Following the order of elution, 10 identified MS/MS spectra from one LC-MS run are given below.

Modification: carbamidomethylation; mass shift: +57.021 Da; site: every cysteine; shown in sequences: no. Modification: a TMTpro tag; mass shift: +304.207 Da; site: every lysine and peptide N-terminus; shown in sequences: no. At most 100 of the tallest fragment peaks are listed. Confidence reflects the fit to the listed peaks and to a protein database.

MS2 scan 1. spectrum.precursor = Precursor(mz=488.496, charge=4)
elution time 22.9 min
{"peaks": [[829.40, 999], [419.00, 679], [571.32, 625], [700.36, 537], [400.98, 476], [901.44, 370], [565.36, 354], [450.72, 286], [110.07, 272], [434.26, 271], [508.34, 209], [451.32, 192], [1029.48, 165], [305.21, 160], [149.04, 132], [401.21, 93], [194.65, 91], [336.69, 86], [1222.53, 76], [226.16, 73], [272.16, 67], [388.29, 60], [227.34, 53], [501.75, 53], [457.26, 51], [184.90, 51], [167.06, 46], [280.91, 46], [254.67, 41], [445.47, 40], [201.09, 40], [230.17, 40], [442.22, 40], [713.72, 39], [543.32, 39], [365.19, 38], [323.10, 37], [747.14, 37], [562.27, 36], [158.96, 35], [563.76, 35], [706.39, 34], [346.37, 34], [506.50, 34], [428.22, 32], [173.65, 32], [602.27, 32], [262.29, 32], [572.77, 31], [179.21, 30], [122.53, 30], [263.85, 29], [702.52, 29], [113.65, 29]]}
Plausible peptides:
* EHEEAENNEGGK (0.99)
Elemental formula: C68[13C]14H129N19[15N]4O31
Calculated monoisotopic mass: 1949.9576 Da
Explained intensity: 57%
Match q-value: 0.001
Protein's organism: Rattus norvegicus
Order taken from the database: N7-E9
Annotated peaks:
y1: 451.32
y1^2+: 226.16
y2: 508.34
y2^2+: 254.67
y3: 565.36
b1: 434.26
b2: 571.32
b3: 700.36
b4: 829.40
b5^2+: 450.72
b6: 1029.48
b7-17^2+: 563.76
a2: 543.32
EA internal: 201.09
immonium H: 110.07
whole tag: 305.21

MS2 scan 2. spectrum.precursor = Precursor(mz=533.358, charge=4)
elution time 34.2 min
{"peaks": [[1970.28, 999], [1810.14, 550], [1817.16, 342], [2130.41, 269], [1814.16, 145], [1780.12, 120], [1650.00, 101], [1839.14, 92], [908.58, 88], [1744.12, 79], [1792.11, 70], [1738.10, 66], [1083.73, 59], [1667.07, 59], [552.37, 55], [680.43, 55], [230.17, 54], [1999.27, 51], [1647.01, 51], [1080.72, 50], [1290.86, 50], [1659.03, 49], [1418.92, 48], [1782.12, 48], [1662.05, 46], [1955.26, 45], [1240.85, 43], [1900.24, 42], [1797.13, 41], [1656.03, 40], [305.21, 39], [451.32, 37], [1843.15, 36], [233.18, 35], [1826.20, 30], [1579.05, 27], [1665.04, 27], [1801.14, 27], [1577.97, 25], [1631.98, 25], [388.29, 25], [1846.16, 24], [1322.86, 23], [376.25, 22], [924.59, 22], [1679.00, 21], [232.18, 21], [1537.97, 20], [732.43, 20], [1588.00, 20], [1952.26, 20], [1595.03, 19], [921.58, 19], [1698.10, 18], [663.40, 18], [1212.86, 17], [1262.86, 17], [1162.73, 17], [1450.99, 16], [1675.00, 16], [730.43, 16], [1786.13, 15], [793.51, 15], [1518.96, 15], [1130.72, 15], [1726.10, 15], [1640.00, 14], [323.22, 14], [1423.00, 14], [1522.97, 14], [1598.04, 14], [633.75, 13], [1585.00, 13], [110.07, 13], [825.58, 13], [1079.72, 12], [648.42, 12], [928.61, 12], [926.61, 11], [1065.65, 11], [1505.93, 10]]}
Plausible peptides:
* AKKPIQTK (0.90)
Elemental formula: C73[13C]28H176N16[15N]8O23
Calculated monoisotopic mass: 2129.4042 Da
Explained intensity: 14%
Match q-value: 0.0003
Protein's organism: Rattus norvegicus
Order taken from the database: none
Annotated peaks:
y1: 451.32
y2: 552.37
y3: 680.43
y4: 793.51
y6: 1322.86
b1: 376.25
b3: 1240.85
b5: 1450.99
b6: 1579.05
y3-17: 663.40
a3: 1212.86
a5: 1423.00
parent: 2130.41
whole tag: 305.21

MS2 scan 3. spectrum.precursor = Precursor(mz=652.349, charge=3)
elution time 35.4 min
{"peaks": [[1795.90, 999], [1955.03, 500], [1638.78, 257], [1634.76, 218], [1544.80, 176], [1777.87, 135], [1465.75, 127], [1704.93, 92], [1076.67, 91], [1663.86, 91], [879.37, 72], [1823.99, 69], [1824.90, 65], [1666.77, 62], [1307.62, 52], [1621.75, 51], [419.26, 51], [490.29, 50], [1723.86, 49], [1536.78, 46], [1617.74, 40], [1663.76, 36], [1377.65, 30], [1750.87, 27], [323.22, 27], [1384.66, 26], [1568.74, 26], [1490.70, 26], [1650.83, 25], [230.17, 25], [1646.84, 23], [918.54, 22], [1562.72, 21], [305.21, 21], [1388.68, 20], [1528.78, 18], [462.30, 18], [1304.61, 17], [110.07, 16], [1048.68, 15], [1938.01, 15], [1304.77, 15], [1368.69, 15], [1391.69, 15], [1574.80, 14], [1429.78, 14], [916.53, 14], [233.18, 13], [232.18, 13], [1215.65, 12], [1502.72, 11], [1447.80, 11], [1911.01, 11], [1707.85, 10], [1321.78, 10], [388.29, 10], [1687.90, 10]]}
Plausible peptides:
* NAPGKPMREDTM (0.90)
Elemental formula: C70[13C]14H141N19[15N]4O25S2
Calculated monoisotopic mass: 1954.0261 Da
Explained intensity: 28%
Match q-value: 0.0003
Protein's organism: Rattus norvegicus
Order taken from the database: G4-K5, P6-M7, R8-D10, T11-M12
Annotated peaks:
y7: 879.37
y9: 1368.69
y10: 1465.75
y11: 1536.78
b1: 419.26
b2: 490.29
b5: 1076.67
b7: 1304.77
b10: 1704.93
b10-17: 1687.90
a2: 462.30
a5: 1048.68
parent: 1955.03
whole tag: 305.21

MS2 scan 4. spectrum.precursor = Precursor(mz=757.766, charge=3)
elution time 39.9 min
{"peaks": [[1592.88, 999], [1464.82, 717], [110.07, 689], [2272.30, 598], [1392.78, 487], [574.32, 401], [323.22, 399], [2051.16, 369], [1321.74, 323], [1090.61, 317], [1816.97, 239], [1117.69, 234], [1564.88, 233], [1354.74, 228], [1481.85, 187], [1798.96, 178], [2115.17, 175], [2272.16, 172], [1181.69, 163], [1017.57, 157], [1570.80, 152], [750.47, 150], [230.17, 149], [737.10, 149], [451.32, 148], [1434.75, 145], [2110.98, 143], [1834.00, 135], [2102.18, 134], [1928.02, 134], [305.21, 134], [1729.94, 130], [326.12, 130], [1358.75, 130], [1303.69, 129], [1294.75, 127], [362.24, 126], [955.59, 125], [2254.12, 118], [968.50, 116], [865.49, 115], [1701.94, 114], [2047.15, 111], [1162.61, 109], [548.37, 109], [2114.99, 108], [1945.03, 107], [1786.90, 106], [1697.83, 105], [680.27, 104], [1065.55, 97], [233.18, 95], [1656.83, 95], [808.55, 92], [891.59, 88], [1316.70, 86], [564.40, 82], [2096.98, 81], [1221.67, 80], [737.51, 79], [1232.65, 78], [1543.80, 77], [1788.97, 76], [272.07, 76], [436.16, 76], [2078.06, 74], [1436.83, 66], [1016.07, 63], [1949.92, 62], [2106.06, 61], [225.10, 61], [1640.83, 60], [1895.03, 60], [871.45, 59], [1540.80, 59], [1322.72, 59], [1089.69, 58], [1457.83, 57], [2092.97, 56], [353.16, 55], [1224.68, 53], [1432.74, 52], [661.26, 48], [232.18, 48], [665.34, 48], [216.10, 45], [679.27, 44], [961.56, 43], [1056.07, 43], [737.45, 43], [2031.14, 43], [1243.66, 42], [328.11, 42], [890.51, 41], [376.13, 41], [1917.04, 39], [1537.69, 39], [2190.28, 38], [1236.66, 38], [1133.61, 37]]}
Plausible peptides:
* KAM(+15.99)PEPQDGELK (0.90)
Elemental formula: C81[13C]21H170N18[15N]6O30S
Calculated monoisotopic mass: 2270.2762 Da
Explained intensity: 13%
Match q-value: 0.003
Protein's organism: Rattus norvegicus
Order taken from the database: P4-E5, P6-Q7, G9-E10
Annotated peaks:
y1: 451.32
y2: 564.40
y4: 750.47
y5: 865.49
y7: 1090.61
y9: 1316.70
b1: 737.51
b2: 808.55
b3: 955.59
b5: 1181.69
b3-64: 891.59
b5-64: 1117.69
b8-64: 1457.83
whole tag: 305.21

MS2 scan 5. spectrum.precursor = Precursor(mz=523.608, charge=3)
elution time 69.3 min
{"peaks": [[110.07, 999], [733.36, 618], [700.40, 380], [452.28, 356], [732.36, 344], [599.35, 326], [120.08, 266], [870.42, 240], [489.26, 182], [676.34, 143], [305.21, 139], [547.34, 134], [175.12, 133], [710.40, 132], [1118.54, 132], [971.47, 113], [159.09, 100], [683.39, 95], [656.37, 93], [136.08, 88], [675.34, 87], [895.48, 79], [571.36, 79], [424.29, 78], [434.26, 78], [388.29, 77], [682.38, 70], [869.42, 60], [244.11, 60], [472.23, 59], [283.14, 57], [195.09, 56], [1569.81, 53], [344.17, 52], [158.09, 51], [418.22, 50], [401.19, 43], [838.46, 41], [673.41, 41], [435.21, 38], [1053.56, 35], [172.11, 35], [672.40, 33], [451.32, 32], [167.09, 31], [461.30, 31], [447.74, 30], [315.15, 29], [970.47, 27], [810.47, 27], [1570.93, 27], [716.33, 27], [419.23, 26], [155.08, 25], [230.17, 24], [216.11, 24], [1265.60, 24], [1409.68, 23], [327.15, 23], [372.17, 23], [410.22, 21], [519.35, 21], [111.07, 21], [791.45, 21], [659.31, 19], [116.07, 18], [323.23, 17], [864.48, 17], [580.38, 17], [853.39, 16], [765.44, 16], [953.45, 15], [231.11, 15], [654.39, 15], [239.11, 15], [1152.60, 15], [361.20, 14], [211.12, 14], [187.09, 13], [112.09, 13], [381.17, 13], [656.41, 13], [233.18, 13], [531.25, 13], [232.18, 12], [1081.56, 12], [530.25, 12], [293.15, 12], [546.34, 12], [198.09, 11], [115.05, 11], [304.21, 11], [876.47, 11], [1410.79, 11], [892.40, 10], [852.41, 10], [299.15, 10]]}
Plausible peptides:
* FFTHGWAGWR (0.99)
Elemental formula: C71[13C]7H102N18[15N]2O15
Calculated monoisotopic mass: 1567.8009 Da
Explained intensity: 59%
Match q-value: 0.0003
Protein's organism: Rattus norvegicus
Order taken from the database: none
Annotated peaks:
y1: 175.12
y2: 361.20
y3: 418.22
y4: 489.26
y5: 675.34
y6: 732.36
y7: 869.42
y7^2+: 435.21
y8: 970.47
b1: 452.28
b2: 599.35
b3: 700.40
b4^2+: 419.23
b5^2+: 447.74
y1-17: 158.09
y2-17: 344.17
y3-17: 401.19
y4-17: 472.23
b3-18: 682.38
b4-18^2+: 410.22
b5-18: 876.47
a1: 424.29
a2: 571.36
a3: 672.40
HG-28 internal: 167.09
HG internal: 195.09
TH-28 internal: 211.12
GW-28 internal: 216.11
TH internal: 239.11
GW internal: 244.11
GWA internal: 315.15
GWAG internal: 372.17
HGW internal: 381.17
immonium H: 110.07
immonium R-17: 112.09
immonium F: 120.08
immonium W: 159.09
whole tag: 305.21

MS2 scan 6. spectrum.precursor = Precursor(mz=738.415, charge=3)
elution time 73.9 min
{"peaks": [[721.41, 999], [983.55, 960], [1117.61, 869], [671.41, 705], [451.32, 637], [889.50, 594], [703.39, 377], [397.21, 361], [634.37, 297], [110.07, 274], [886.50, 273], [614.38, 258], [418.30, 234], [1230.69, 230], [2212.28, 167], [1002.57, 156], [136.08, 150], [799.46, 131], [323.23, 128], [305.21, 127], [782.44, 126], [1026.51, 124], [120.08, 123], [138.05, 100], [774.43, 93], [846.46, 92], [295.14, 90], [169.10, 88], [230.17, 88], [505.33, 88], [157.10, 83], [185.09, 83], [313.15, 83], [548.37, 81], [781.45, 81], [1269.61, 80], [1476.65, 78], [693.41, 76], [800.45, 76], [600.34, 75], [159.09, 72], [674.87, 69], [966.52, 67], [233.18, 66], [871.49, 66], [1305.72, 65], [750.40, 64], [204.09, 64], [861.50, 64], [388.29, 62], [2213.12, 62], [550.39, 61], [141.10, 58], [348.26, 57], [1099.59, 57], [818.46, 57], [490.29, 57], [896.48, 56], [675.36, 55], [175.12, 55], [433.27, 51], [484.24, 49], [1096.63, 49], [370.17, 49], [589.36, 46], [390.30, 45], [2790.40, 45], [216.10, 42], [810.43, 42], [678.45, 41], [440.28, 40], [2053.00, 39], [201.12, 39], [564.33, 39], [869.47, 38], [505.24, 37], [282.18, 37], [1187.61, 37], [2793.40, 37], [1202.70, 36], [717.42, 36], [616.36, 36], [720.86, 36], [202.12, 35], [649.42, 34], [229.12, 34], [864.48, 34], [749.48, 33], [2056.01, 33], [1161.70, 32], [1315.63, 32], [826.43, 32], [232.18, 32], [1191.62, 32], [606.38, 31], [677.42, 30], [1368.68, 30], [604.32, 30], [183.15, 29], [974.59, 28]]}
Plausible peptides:
* ISESPALDLPSQGYK (0.99)
Elemental formula: C87[13C]14H163N19[15N]4O31
Calculated monoisotopic mass: 2212.2236 Da
Explained intensity: 73%
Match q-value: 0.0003
Order taken from the database: none
Annotated peaks:
y1: 451.32
y2: 614.38
y3: 671.41
y4: 799.46
y5: 886.50
y6: 983.55
y7: 1096.63
b1: 418.30
b2: 505.33
b3: 634.37
b4: 721.41
b5: 818.46
b6: 889.50
b7: 1002.57
b8: 1117.61
b9: 1230.69
y4-18: 781.45
y4-17: 782.44
y5-17: 869.47
y6-17: 966.52
b3-18: 616.36
b4-18: 703.39
b5-18: 800.45
b6-18: 871.49
b8-18: 1099.59
a1: 390.30
a3: 606.38
a4: 693.41
a6: 861.50
a7: 974.59
a9: 1202.70
PA-28 internal: 141.10
SP-28 internal: 157.10
PA internal: 169.10
SP internal: 185.09
LD-28 internal: 201.12
SQ internal: 216.10
LD internal: 229.12
PAL internal: 282.18
PSQ-18 internal: 295.14
PSQ internal: 313.15
PSQG internal: 370.17
PALD internal: 397.21
immonium Y: 136.08
whole tag: 305.21

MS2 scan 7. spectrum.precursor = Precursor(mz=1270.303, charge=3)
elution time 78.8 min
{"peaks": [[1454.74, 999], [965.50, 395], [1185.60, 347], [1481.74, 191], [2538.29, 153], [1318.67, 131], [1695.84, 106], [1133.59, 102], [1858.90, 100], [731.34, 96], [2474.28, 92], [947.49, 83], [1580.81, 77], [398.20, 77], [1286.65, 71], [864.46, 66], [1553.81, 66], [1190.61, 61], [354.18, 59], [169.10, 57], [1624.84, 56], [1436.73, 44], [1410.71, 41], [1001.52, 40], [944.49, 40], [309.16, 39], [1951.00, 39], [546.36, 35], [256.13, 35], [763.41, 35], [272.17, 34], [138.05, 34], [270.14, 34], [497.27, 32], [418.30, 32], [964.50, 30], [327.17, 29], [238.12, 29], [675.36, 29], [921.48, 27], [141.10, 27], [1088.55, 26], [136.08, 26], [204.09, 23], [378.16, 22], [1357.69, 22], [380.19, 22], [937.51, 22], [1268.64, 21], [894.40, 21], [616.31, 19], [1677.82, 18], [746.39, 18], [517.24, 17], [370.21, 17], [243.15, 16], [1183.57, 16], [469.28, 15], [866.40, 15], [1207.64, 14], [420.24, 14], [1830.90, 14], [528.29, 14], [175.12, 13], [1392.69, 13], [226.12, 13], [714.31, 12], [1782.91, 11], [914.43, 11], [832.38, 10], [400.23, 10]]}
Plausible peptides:
* LQGCTTPAGQYVDYPASAAVPATPSGPTAFQQPR (0.99)
Elemental formula: C162[13C]7H259N43[15N]2O53S
Calculated monoisotopic mass: 3807.8851 Da
Explained intensity: 84%
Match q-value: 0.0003
Protein's organism: Rattus norvegicus
Order taken from the database: G3-C4, P7-A8, P15-A16, S17-A18, P27-T28
Annotated peaks:
y1: 175.12
y2: 272.17
y3: 400.23
y4: 528.29
y5: 675.36
y6: 746.39
y8: 944.49
y9: 1001.52
y10: 1088.55
y11: 1185.60
y12: 1286.65
y13: 1357.69
y14: 1454.74
y15: 1553.81
y16: 1624.84
y18: 1782.91
y20: 1951.00
b1: 418.30
b2: 546.36
b4: 763.41
b5: 864.46
b6: 965.50
b8: 1133.59
b9: 1190.61
b10: 1318.67
b11: 1481.74
b12: 1580.81
b13: 1695.84
b14: 1858.90
y12-18: 1268.64
y14-18: 1436.73
b6-18: 947.49
b13-18: 1677.82
a6: 937.51
a14: 1830.90
PA-28 internal: 141.10
PA internal: 169.10
QP internal: 226.12
PAS-18 internal: 238.12
PAS internal: 256.13
TPA internal: 270.14
TPAG internal: 327.17
QQP internal: 354.18
YVD internal: 378.16
PASAA internal: 398.20
PASAAV internal: 497.27
PAGQY internal: 517.24
PAGQYV internal: 616.31
immonium Y: 136.08

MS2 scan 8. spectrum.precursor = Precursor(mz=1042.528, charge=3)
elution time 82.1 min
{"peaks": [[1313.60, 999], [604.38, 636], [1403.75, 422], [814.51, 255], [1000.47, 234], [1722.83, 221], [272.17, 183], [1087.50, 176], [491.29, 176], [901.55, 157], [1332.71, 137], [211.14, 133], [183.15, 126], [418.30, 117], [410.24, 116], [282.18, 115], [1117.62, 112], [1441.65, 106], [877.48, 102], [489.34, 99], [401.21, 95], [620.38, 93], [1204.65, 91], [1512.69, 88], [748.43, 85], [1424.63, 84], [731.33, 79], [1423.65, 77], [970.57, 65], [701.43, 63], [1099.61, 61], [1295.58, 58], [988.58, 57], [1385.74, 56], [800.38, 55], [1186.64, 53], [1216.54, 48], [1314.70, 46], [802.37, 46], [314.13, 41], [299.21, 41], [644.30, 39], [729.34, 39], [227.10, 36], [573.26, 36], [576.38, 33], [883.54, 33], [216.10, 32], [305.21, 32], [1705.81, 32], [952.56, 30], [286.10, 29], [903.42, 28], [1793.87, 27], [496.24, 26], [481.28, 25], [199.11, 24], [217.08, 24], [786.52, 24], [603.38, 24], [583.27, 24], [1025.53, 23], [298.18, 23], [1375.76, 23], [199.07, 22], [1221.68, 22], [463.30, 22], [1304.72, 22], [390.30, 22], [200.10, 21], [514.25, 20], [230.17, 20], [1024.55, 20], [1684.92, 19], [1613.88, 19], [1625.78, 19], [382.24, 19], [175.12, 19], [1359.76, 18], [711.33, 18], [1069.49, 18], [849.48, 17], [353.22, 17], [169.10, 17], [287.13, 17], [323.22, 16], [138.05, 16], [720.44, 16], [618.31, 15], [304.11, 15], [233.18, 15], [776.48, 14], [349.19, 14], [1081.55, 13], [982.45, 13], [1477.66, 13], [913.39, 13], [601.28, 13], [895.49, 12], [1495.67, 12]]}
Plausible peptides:
* WIPLSSESQAPLAQPESPTASAGDEPR (0.99)
Elemental formula: C130[13C]7H214N34[15N]2O47
Calculated monoisotopic mass: 3124.5638 Da
Explained intensity: 85%
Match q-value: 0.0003
Protein's organism: Rattus norvegicus
Order taken from the database: G23-D24
Annotated peaks:
y1: 175.12
y2: 272.17
y3: 401.21
y5: 573.26
y5^2+: 287.13
y6: 644.30
y7: 731.33
y8: 802.37
y9: 903.42
y10: 1000.47
y11: 1087.50
y12: 1216.54
y13: 1313.60
y14: 1441.65
y15: 1512.69
y16: 1625.78
y17: 1722.83
y18: 1793.87
b1: 491.29
b2: 604.38
b3: 701.43
b4: 814.51
b5: 901.55
b6: 988.58
b7: 1117.62
b8: 1204.65
b9: 1332.71
b10: 1403.75
b12: 1613.88
b13: 1684.92
y13-18: 1295.58
y14-18: 1423.65
y14-17: 1424.63
y15-17: 1495.67
y17-17: 1705.81
b5-18: 883.54
b6-18: 970.57
b7-18: 1099.61
b8-18: 1186.64
b9-18: 1314.70
b10-18: 1385.74
a1: 463.30
a2: 576.38
a4: 786.52
a9: 1304.72
a10: 1375.76
AP internal: 169.10
IP-28 internal: 183.15
SE-18 internal: 199.07
PT internal: 199.11
QA internal: 200.10
IP internal: 211.14
SQ internal: 216.10
SE internal: 217.08
PE internal: 227.10
APL internal: 282.18
SSE-18 internal: 286.10
PLS internal: 298.18
SSE internal: 304.11
PES internal: 314.13
APLA internal: 353.22
QAPL internal: 410.24
PLSSE internal: 514.25
PESPTA internal: 583.27
PLSSES internal: 601.28
whole tag: 305.21

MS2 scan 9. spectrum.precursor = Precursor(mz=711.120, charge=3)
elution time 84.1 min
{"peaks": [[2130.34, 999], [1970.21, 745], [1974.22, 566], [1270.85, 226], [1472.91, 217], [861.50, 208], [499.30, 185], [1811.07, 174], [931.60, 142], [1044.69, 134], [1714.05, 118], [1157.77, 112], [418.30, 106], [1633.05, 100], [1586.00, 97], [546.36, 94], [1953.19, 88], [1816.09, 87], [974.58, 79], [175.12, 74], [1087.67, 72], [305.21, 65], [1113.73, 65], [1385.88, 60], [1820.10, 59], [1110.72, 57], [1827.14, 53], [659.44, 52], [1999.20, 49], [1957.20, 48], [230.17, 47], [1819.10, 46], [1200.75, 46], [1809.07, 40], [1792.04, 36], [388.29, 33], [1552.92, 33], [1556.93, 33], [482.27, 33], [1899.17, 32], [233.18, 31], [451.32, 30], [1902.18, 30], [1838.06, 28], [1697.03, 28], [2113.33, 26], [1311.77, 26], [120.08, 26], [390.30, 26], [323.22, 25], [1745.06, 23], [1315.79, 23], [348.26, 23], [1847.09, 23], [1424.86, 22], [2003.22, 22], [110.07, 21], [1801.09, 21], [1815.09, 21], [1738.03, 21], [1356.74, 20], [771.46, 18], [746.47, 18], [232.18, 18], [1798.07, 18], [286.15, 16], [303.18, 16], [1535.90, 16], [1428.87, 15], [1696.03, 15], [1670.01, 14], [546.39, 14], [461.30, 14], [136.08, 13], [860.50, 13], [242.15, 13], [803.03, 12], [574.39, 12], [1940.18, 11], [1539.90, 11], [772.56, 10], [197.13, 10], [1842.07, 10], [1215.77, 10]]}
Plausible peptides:
* LQLSDLLIKPVQR (0.99)
Elemental formula: C85[13C]14H173N21[15N]4O25
Calculated monoisotopic mass: 2130.3386 Da
Explained intensity: 37%
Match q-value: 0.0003
Protein's organism: Rattus norvegicus
Order taken from the database: P10-V11
Annotated peaks:
y1: 175.12
y2: 303.18
y4: 499.30
y5: 931.60
y6: 1044.69
y7: 1157.77
y8: 1270.85
y9: 1385.88
y10: 1472.91
y11: 1586.00
y12: 1714.05
b1: 418.30
b2: 546.36
b3: 659.44
b4: 746.47
b5: 861.50
b6: 974.58
b7: 1087.67
b8: 1200.75
b9: 1633.05
y2-17: 286.15
y4-17: 482.27
y12-17: 1697.03
a1: 390.30
LLIK internal: 772.56
whole tag: 305.21

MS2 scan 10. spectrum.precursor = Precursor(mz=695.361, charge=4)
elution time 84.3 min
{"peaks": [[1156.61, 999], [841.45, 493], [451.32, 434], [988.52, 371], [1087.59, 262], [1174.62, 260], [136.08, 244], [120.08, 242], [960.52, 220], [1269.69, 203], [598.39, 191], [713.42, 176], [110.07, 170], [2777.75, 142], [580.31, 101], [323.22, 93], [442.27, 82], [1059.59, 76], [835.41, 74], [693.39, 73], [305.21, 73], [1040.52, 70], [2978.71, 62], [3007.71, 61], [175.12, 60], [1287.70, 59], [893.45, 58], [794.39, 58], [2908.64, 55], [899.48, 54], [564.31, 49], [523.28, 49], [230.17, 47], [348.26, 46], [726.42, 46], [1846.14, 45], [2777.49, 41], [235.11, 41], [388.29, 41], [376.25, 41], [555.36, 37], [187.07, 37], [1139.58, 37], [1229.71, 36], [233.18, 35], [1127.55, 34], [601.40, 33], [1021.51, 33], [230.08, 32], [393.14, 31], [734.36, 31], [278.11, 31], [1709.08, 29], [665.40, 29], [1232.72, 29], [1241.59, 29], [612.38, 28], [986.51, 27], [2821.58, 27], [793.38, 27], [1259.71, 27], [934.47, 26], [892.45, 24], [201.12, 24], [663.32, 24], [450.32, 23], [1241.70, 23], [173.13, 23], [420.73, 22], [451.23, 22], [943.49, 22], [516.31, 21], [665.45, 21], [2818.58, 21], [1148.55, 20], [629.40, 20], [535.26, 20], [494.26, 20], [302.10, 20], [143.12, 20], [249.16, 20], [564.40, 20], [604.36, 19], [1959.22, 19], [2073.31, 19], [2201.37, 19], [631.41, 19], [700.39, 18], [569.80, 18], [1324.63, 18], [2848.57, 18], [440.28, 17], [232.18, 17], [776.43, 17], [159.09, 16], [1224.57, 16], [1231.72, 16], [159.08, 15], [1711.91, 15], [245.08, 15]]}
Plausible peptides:
* HLGNDFVSIIYNDSGEDFK (0.99)
Elemental formula: C113[13C]14H190N26[15N]4O39
Calculated monoisotopic mass: 2777.4158 Da
Explained intensity: 68%
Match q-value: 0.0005
Protein's organism: Rattus norvegicus
Order taken from the database: I10-D13, G15-E16
Annotated peaks:
y1: 451.32
y2: 598.39
y3: 713.42
y5: 899.48
y6: 986.51
b1: 442.27
b2: 555.36
b3: 612.38
b4: 726.42
b5: 841.45
b6: 988.52
b7: 1087.59
b8: 1174.62
b9: 1287.70
b8-18: 1156.61
b9-18: 1269.69
a6: 960.52
a7: 1059.59
a9: 1259.71
GE-28 internal: 159.08
SI-28 internal: 173.13
GE internal: 187.07
SI internal: 201.12
ND internal: 230.08
ED internal: 245.08
YN internal: 278.11
GED internal: 302.10
YND internal: 393.14
immonium H: 110.07
immonium F: 120.08
immonium Y: 136.08
whole tag: 305.21

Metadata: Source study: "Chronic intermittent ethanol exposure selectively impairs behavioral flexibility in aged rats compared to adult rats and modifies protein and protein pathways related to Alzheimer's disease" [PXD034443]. Sample: Rattus norvegicus. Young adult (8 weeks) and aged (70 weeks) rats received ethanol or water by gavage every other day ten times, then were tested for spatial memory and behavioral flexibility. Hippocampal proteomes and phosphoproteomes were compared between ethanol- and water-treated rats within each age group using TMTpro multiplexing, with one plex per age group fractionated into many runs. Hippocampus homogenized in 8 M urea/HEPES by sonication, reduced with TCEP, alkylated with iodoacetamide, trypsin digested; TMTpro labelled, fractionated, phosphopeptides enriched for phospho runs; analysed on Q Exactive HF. Sample details: material: hippocampus; time: aged (70 weeks old at start); tmt mix: ethanol gavage and water gavage rats; fraction: 2. Digestion enzyme: trypsin. Data were collected on Q Exactive HF.